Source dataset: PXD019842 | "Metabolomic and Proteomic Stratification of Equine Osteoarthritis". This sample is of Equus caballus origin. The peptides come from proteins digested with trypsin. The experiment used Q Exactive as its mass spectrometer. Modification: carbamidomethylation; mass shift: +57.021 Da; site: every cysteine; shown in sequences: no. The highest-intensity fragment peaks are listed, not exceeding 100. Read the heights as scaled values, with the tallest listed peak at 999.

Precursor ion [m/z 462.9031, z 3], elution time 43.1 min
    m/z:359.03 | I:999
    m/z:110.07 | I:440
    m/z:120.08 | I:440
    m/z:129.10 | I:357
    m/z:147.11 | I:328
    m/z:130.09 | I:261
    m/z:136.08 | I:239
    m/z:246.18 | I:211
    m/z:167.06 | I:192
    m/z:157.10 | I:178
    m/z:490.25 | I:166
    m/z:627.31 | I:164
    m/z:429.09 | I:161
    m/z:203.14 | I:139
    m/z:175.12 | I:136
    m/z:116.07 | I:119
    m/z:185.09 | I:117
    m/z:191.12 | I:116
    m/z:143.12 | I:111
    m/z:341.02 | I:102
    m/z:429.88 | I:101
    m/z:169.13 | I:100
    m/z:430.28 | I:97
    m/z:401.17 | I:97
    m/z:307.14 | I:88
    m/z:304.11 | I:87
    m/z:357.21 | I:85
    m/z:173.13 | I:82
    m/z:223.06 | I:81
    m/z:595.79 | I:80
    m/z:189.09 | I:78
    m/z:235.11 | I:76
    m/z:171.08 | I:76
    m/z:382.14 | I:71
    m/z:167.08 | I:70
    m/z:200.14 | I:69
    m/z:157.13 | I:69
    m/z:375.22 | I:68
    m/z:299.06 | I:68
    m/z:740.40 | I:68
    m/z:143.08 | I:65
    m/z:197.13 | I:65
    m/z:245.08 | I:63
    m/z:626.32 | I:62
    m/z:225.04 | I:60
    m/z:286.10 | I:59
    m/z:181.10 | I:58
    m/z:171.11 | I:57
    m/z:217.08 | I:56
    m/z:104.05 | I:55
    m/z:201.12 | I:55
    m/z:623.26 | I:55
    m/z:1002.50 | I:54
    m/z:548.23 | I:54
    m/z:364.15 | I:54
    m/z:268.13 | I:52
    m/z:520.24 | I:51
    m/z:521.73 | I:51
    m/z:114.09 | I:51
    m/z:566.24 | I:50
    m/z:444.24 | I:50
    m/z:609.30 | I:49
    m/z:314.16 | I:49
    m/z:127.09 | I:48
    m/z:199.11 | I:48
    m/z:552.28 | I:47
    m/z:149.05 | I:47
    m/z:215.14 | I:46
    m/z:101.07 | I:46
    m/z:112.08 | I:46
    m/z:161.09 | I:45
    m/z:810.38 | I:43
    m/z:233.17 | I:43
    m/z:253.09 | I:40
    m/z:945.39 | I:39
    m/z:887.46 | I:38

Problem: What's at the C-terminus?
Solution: K, lysine.

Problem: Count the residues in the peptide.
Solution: Residues: 12.

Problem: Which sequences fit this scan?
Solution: VPSTDFLHN(+0.98)EVK (near certain, 99%)

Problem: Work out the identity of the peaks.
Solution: 110.07 (H immonium); 120.08 (F immonium); 129.10 (y1-H2O+); 130.09 (y1-NH3+); 147.11 (y1+); 169.13 (a2+); 197.13 (b2+); 246.18 (y2+); 286.10 (internal-STD-H2O); 304.11 (internal-STD); 314.16 (y5++); 357.21 (y3-H2O+); 364.15 (internal-TDF); 375.22 (y3+); 382.14 (internal-HN(+0.98)E); 401.17 (internal-PSTD); 429.88 (y11+++); 444.24 (y7++); 490.25 (y4+); 548.23 (internal-PSTDF); 552.28 (y9++); 595.79 (y10++); 609.30 (y5-H2O+); 627.31 (y5+); 740.40 (y6+); 887.46 (y7+); 1002.50 (y8+)